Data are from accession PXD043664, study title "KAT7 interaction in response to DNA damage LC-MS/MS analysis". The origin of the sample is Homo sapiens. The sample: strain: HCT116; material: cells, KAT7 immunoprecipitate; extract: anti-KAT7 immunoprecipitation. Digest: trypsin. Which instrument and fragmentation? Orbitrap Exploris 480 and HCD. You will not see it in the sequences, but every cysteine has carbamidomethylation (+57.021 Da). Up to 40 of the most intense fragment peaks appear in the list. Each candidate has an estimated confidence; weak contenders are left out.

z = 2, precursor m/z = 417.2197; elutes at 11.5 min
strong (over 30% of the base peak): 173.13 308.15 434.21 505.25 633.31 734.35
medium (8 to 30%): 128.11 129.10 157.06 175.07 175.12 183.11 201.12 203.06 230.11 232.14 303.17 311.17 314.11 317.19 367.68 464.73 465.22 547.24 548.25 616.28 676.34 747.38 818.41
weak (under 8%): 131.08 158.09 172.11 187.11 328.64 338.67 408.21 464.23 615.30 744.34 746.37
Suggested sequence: VTQAMQR
Posterior probability: 0.99
Alternatives: none in contention
Precursor error: +2.8 ppm | Share of listed intensity explained: 59% | Bond coverage: 6 of 6 | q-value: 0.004 | Protein: Scavenger receptor cysteine-rich domain-containing protein SCART1 (SCART1, Q4G0T1) | Residues: 929-935 | Observed mass: 832.425 Da | Order taken from the database: none
Peaks accounted for:
m/z 158.09: y1-NH3
m/z 173.13: a2
m/z 175.12: y1
m/z 183.11: b2-H2O
m/z 201.12: b2
m/z 230.11: int. TQ
m/z 303.17: y2
m/z 311.17: b3-H2O
m/z 367.68: y6++
m/z 408.21: prec-H2O++
m/z 434.21: y3
m/z 505.25: y4
m/z 616.28: y5-NH3
m/z 633.31: y5
m/z 734.35: y6